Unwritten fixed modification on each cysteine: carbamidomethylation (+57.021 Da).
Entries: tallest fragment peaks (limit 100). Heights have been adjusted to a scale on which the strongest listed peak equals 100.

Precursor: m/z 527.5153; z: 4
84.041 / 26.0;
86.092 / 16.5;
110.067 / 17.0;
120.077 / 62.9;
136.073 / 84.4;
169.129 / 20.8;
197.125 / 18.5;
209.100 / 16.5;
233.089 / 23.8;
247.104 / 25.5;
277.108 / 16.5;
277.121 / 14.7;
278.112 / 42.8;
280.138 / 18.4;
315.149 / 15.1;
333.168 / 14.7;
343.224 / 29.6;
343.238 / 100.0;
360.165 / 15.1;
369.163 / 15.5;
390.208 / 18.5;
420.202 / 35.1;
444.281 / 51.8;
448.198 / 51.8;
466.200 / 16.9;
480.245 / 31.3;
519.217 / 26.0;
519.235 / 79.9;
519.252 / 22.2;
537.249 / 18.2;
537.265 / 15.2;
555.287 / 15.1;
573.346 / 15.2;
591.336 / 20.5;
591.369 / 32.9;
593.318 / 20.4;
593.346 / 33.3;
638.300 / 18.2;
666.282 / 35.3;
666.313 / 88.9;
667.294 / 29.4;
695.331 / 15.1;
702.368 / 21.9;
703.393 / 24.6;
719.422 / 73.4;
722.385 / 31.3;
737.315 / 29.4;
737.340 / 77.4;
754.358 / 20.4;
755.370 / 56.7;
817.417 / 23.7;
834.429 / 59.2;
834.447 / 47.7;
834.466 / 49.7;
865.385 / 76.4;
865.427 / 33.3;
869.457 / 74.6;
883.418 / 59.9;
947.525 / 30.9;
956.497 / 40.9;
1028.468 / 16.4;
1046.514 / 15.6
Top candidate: EGAAHAFAQYNLDQFTPVK (confidence 90%)
Formula: C96H139N25O29
Calculated monoisotopic mass: 2106.0171 Da
Error: +7.1 ppm
From protein: F-actin-capping protein subunit alpha-2 (CAPZA2, P47755)
Organism: Homo sapiens
Measured neutral mass: 2106.032 Da
Fragment annotation:
* 343.24 = y3
* 666.31 = b7-18
* 519.24 = b6-18
* 737.34 = b8-18
* 865.39 = b9-18
* 719.42 = y6
* 883.42 = b9
* 834.43 = y7
* 444.28 = y4
* 448.20 = b5-18
* 947.53 = y8
* 817.42 = y7-17
* 537.25 = b6
* 466.20 = b5
* 1028.47 = b10-18
* 573.35 = y5-18

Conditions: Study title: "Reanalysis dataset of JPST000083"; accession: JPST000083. Sampled organism(s): Homo sapiens. Sample details: strain: 414C2 induced pluripotent stem cell line; material: cells. Proteolysis: trypsin. The instrument in this experiment was TripleTOF 5600.